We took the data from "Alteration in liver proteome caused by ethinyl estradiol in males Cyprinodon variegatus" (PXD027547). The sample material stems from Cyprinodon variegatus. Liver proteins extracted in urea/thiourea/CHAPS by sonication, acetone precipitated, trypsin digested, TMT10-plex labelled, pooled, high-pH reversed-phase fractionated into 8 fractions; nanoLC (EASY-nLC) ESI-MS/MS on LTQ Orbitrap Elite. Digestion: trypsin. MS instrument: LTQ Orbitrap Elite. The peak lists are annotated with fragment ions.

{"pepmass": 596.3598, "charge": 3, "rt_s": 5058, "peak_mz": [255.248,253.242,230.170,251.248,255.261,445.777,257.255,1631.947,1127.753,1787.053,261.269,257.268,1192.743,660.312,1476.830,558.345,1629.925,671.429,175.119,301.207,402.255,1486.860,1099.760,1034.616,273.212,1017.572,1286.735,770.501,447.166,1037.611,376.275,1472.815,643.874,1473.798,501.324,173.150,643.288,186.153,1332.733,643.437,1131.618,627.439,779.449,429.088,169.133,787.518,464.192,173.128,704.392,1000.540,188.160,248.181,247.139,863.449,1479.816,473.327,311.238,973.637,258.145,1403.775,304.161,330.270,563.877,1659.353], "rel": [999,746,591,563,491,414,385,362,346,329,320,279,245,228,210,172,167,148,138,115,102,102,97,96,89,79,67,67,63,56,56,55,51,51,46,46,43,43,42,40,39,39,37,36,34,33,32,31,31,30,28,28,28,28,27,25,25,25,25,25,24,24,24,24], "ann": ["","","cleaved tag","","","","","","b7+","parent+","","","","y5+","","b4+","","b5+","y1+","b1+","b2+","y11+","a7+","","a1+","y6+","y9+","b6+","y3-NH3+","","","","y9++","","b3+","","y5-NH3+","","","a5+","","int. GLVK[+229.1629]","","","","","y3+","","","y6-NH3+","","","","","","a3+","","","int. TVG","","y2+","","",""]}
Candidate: [+229.1629]-ATVGLVK[+229.1629]PVC[+57.0215]ER
Est. probability: 0.99
Next best: none close
PTMs: a TMT 6/10/11-plex tag on the N-terminus, a TMT 6/10/11-plex tag on K7 and carbamidomethylation on C10; Theoretical neutral mass: 1786.0541 Da; Error: +2.0 ppm; Explained intensity: 33%; From protein: Ribonuclease A-domain domain-containing protein (A0A3Q2DVA6); Protein positions: 43-54; Species: Cyprinodon variegatus; Residues the ladder does not order: P8-V9